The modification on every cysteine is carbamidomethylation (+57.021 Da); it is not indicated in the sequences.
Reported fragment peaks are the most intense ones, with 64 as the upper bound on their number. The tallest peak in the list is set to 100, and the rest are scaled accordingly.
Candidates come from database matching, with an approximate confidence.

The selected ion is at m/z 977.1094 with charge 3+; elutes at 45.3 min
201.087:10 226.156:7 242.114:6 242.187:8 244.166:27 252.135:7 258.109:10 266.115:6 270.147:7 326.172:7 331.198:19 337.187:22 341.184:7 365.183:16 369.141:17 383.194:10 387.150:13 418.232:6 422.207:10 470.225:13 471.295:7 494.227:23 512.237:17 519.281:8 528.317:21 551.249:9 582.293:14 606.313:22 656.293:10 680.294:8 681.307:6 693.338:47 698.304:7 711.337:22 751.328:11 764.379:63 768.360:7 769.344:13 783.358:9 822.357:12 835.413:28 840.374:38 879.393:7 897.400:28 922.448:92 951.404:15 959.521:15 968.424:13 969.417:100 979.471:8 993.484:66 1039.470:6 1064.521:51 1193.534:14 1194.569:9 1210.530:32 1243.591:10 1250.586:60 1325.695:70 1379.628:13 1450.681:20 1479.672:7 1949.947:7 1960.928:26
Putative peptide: EGPVEGEAAEPGSPTAAEGEAASAASSTSSPK
Confidence: 99%
Calculated mass: 2928.3108 Da
Mass error: -1.5 ppm
Matched intensity: 72%
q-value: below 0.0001
Neutral mass: 2928.306 Da
Order taken from the database: E1-V4, G6-E7, P11-S13, P14-A16, G19-E20, P31-K32
Identified fragments: 244.166 is y2 +PK, 331.198 is y3 +S, 418.232 is y4 +S, 519.281 is y5 +T, 606.313 is y6 +S, 693.338 is y7 +S, 764.379 is y8 +A, 835.413 is y9 +A, 922.448 is y10 +S, 993.484 is y11 +A, 1064.521 is y12 +A, 1250.586 is y14 +GE, 1379.628 is y15 +E, 1450.681 is y16 +A, 1960.928 is y22, 383.194 is b4, 512.237 is b5 +E, 698.304 is b7 +GE, 769.344 is b8 +A, 840.374 is b9 +A, 969.417 is b10 +E, 1210.530 is b13 +PGS, 1479.672 is b16 +PTA, 226.156 is y2-H2O, 681.307 is y15-H2O 2+, 266.115 is b3-H2O, 365.183 is b4-H2O, 494.227 is b5-H2O, 551.249 is b6-H2O, 680.294 is b7-H2O, 751.328 is b8-H2O, 822.357 is b9-H2O, 951.404 is b10-H2O, 242.114 is internal PGS, 252.135 is internal PTA-H2O, 270.147 is internal PTA, 326.172 is internal PVE, 341.184 is internal PTAA, 470.225 is internal PTAAE
Likely also present: EAGELKPEEEITVGPVQK/2 at m/z 977.01, with 201.087 is b2, 258.109 is b3, 387.150 is b4, 471.295 is y4, 528.317 is y5, 1325.695 is y12

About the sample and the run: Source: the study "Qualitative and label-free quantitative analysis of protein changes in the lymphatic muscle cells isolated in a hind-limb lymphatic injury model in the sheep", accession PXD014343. Source species: Ovis aries. The sample: material: primary lymphatic muscle cells (cultured); medium: DMEM high glucose with 10% fetal bovine serum; pooling: cells pooled from three sheep by leg of origin. Digestion was done with trypsin. Measurements were performed with Q Exactive as the instrument.